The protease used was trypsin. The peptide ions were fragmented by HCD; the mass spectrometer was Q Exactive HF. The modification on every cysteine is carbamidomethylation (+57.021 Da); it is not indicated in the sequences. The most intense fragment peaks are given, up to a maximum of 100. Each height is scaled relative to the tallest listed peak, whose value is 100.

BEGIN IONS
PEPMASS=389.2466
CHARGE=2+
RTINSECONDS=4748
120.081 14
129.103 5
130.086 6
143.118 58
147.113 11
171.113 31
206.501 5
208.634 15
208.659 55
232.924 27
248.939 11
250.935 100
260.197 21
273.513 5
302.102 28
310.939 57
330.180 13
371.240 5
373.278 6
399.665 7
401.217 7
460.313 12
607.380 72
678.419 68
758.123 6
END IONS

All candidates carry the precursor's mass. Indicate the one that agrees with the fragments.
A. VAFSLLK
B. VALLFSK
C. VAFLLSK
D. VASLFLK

Option A: VAFSLLK.

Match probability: 99%
Matched peaks:
607.380 y5
678.419 y6
143.118 a2
171.113 b2
260.197 y2
120.081 F immonium
460.313 y4
147.113 y1
373.278 y3
130.086 y1-NH3
129.103 y1-H2O